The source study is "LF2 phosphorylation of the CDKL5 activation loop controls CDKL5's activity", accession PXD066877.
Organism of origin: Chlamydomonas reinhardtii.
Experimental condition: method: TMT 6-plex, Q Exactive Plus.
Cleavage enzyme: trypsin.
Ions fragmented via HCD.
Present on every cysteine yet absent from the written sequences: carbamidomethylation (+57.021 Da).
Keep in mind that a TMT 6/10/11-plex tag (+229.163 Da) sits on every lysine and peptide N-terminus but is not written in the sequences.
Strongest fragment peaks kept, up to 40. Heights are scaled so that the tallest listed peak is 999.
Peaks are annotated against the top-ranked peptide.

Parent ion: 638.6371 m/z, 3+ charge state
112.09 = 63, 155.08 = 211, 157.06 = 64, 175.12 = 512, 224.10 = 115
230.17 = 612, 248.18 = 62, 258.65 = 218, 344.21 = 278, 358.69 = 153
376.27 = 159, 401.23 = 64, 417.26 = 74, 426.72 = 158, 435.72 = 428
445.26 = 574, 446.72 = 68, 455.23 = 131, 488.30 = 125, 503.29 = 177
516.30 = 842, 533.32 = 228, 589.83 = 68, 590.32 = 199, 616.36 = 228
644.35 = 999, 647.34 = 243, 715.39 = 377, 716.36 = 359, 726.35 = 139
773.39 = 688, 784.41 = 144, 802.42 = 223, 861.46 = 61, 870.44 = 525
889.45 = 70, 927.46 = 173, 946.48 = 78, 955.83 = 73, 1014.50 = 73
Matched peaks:
- 112.09: R-NH3 immonium
- 155.08: internal-GP
- 175.12: y(1)
- 230.17: whole tag
- 344.21: b(1)
- 358.69: y(8)-H3PO4²⁺
- 417.26: a(2)
- 435.72: y(10)-H3PO4²⁺
- 445.26: b(2)
- 488.30: a(3)
- 503.29: y(5)
- 516.30: b(3)
- 590.32: y(6)
- 616.36: a(4)
- 644.35: b(4)
- 647.34: y(7)
- 715.39: b(5)
- 716.36: y(8)-H3PO4
- 773.39: y(9)-H3PO4
- 784.41: b(6)-H2O
- 802.42: b(6)
- 861.46: a(7)
- 870.44: y(10)-H3PO4
- 889.45: b(7)
- 927.46: y(11)-H3PO4
- 946.48: b(8)
- 1014.50: y(12)-H3PO4
Leading candidate: NTAQASSGPGS[+79.9663]GSGSLAR (almost certain)
Mods: phosphorylation on S11
Elemental formula: C70[13C]4H126N24[15N]O32P
Calculated mass: 1912.8843 Da
Precursor error: +2.7 ppm
Explained intensity: 85%
Organism: Chlamydomonas reinhardtii
Observed mass: 1912.889 Da
Stretches of unproven order: P9-S11, G14-A17